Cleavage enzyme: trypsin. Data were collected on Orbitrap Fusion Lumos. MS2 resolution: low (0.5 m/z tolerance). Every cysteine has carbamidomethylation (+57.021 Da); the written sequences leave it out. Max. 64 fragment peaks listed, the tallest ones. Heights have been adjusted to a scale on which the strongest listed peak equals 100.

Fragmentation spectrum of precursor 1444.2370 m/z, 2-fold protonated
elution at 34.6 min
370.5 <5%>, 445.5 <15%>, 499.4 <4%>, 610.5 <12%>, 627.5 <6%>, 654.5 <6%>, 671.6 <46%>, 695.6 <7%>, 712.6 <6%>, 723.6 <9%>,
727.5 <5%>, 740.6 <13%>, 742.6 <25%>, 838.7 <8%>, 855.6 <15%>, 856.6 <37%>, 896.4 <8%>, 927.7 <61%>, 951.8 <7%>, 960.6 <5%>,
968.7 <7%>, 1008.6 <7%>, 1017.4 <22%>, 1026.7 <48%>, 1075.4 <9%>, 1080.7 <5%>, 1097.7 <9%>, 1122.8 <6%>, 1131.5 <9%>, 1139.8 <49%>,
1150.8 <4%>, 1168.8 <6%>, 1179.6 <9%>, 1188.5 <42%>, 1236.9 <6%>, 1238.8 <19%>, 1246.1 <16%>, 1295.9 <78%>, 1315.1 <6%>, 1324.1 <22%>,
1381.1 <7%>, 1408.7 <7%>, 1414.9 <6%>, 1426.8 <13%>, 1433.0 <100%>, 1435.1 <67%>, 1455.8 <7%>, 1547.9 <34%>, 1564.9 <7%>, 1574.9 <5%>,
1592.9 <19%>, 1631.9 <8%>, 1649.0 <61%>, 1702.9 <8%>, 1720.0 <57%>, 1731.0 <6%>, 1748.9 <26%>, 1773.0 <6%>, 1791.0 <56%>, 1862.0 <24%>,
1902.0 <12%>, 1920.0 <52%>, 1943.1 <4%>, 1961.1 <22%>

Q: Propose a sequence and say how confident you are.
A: AGIGVDNIDIEAATDHGVIVANAPEGNVR (prob. 0.99)

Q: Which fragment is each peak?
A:
y4	445.5
y6	671.6
y7	742.6
y8	856.6
y9	927.7
y10	1026.7
y11	1139.8
y12	1238.8
y13	1295.9
y14	1433.0
y15	1547.9
y16	1649.0
y17	1720.0
y18	1791.0
y18++	896.4
y19	1920.0
y19++	960.6
y20++	1017.4
y22++	1131.5
y23++	1188.5
y26++	1324.1
b7	627.5
b8	740.6
b9	855.6
b10	968.7
b11	1097.7
b12	1168.8
b15	1455.8
b16	1592.9
b18	1748.9
b19	1862.0
b20	1961.1
y6-NH3	654.5
y10-H2O	1008.6
y11-NH3	1122.8
y14-H2O	1414.9
y17-NH3	1702.9
y18-H2O	1773.0
y19-H2O	1902.0
y24-H2O++	1236.9
b7-NH3	610.5
b8-NH3	723.6
b11-NH3	1080.7
b12-H2O	1150.8
b16-H2O	1574.9
b18-H2O	1731.0
b20-H2O	1943.1
a8	712.6
a16	1564.9
precursor-H2O++	1435.1

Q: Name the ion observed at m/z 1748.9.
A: m/z 1748.9, ion b18, the first 18 residues (AGIGVDNIDIEAATDHGV), charge 1+.

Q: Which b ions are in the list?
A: b7, b8, b9, b10, b11, b12, b15, b16, b18, b19 and b20.

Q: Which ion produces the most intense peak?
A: At m/z 1433.0 the ion is y14, which denotes the last 14 residues (HGVIVANAPEGNVR), charge 1+.